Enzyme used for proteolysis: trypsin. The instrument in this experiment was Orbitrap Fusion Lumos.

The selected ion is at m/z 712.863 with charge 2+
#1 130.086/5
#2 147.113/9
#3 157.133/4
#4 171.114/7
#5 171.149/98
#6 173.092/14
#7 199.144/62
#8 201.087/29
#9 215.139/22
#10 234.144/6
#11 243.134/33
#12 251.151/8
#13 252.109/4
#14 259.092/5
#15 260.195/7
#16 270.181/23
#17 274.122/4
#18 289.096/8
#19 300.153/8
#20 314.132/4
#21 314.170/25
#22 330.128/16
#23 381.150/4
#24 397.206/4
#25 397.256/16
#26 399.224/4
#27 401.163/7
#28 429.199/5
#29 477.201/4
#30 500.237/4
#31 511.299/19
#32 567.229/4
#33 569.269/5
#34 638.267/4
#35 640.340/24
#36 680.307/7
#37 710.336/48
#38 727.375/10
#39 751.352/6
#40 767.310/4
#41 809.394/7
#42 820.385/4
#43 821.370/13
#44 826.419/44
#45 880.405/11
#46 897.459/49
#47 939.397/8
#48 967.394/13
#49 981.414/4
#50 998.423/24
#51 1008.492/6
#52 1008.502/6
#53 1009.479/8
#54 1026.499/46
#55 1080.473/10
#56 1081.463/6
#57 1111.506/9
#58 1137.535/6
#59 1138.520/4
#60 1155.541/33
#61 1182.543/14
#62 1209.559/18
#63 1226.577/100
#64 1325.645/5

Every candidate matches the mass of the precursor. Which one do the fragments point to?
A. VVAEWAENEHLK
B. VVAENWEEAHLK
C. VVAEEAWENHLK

Candidate C. For the b and y ions, the match counts are 11 for A, 10 for B and 14 for C.

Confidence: 0.99
Explained peaks: y(1)-NH3 at 130.09, y(1) at 147.11, internal-VA at 171.11, a(2) at 171.15, internal-AE-CO at 173.09, b(2) at 199.14, internal-AE at 201.09, internal-HL at 251.15, internal-NH at 252.11, internal-EE at 259.09, y(2) at 260.20, b(3) at 270.18, internal-VAE at 300.15, internal-AEE at 330.13, internal-ENH at 381.15, y(3) at 397.26, b(4) at 399.22, internal-AEEA at 401.16, internal-VAEE at 429.20, y(4) at 511.30, internal-WENH at 567.23, y(9)-H2O++ at 569.27, y(5) at 640.34, y(6)-NH3 at 809.39, y(6) at 826.42, y(7) at 897.46, y(8)-H2O at 1008.49, y(8)-NH3 at 1009.48, y(8) at 1026.50, y(9)-H2O at 1137.54, y(9)-NH3 at 1138.52, y(9) at 1155.54, y(10)-NH3 at 1209.56, y(10) at 1226.58, y(11) at 1325.65